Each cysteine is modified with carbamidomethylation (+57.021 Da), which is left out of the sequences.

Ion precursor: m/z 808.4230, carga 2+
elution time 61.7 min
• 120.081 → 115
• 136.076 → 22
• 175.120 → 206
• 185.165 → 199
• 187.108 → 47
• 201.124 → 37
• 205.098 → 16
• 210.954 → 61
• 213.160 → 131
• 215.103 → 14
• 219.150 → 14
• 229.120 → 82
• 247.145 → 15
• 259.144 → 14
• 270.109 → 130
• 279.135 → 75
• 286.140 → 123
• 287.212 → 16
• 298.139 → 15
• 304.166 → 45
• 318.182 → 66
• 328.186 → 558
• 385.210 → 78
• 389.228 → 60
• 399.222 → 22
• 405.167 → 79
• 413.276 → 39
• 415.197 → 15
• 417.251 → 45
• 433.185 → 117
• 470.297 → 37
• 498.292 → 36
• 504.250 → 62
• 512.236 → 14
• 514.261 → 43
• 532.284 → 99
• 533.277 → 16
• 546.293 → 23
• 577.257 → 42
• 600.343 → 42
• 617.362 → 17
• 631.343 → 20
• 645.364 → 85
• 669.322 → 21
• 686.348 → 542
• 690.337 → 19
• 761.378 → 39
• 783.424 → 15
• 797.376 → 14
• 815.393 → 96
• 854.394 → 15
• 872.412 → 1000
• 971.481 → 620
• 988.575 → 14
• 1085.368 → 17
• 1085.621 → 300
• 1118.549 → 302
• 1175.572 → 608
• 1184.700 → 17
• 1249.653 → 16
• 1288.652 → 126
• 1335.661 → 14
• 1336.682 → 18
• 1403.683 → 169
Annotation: 120.081 -> imm(F) | 175.120 -> y1 | 185.165 -> a2 | 187.108 -> int VD-CO | 201.124 -> int LD-CO | 205.098 -> int GF | 213.160 -> b2 | 215.103 -> int VD | 219.150 -> int FV-CO | 229.120 -> int LD | 247.145 -> int FV | 286.140 -> int DLG | 298.139 -> int EPA | 304.166 -> int GFV | 318.182 -> int LGF | 328.186 -> b3 | 399.222 -> int LDLG | 417.251 -> int LGFV | 470.297 -> a5 | 498.292 -> b5 | 512.236 -> int PAEVD | 645.364 -> b6 | 669.322 -> y6-NH3 | 686.348 -> y6 | 797.376 -> y7-H2O | 815.393 -> y7 | 854.394 -> y8-H2O | 872.412 -> y8 | 971.481 -> y9 | 1118.549 -> y10 | 1175.572 -> y11 | 1288.652 -> y12 | 1403.683 -> y13
Ranked matches:
1) VLDLGFVGEPAEVDR	0.99
Formula: C72H114N18O24
Calculated mass: 1614.8253 Da
Backbone bonds with an ion: 9 of 14
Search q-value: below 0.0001
Precursor neutral mass: 1614.831 Da
Order not shown by the fragments: V1-L2, P10-D14

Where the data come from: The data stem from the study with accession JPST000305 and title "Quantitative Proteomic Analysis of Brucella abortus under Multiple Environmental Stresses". Origin (species): Brucella abortus. Recorded for this sample: strain: 104-M; material: cells. The digesting enzyme was trypsin. Acquisition instrument: Q Exactive.